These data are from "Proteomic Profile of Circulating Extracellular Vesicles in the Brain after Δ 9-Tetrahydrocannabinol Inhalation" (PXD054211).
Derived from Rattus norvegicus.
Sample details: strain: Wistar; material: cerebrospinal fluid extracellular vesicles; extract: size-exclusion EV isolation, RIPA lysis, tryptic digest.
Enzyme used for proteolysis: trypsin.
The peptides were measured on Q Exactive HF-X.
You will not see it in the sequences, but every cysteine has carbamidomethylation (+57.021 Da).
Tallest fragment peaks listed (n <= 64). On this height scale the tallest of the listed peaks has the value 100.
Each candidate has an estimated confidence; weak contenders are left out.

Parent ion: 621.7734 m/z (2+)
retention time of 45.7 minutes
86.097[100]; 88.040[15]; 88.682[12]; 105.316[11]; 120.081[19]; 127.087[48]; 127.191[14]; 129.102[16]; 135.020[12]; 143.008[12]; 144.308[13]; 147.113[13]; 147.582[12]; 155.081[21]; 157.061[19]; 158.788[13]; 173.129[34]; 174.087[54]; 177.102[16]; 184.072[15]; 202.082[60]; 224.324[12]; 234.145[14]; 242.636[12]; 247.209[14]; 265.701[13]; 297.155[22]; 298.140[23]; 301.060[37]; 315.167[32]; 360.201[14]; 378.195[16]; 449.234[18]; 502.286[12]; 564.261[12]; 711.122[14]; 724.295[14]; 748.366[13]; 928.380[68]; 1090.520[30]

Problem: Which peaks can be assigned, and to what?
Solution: 147.113 [y1], 234.145 [y2], 449.234 [y4], 564.261 [y5], 724.295 [y6], 928.380 [y8], 202.082 [b2], 315.167 [b3], 129.102 [y1-H2O], 184.072 [b2-H2O], 297.155 [b3-H2O], 298.140 [b3-NH3], 174.087 [a2], 86.097 [imm L/I], 88.040 [imm D], 120.081 [imm F]

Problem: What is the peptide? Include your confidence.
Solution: NSLGFCDTNSK (0.99)